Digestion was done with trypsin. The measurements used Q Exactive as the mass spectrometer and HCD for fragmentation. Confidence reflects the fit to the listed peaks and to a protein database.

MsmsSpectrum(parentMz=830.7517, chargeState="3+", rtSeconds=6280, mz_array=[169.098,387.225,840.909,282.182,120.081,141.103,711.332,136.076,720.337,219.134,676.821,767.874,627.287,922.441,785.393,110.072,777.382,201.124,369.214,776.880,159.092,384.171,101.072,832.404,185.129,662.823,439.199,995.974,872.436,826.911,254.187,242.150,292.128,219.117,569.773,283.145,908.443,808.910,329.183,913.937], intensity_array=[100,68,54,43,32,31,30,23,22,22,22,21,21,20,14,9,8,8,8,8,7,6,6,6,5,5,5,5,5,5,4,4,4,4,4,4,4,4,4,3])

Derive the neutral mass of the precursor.
2489.233 Da, where the mass equals 3 times (m/z − 1.00728).

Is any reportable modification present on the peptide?
Yes, list oxidation on M1.

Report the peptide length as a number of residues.
A total of 21 residues.

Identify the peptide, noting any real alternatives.
M(ox)VHFDLLHEDVSLQYFIPALS (confident)

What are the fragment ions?
Imm-Q 101.072 | Imm-H 110.072 | Imm-F 120.081 | Imm-Y 136.076 | internal PA-CO 141.103 | internal PA 169.098 | internal AL 185.129 | y2-H2O 201.124 | a2 219.117 | y2 219.134 | internal LQ 242.150 | internal IPA 282.182 | internal QY 292.128 | internal SLQ 329.183 | y4-H2O 369.214 | b3 384.171 | y4 387.225 | internal QYF 439.199 | b9^2 569.773 | b10^2 627.287 | b11^2 676.821 | b12-H2O^2 711.332 | b12^2 720.337 | b13-H2O^2 767.874 | b13^2 776.880 | b13^2+i 777.382 | b14^2 840.909 | b7 872.436 | b15^2 922.441 | b16^2 995.974

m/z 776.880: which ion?
Peak at m/z 776.880, assigned b13^2: the first 13 residues (MVHFDLLHEDVSL), charge 2+.

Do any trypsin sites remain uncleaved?
No.

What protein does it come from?
Checkpoint protein HUS1 (HUS1, O60921), residues 260 to 280.

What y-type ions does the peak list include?
y2 and y4.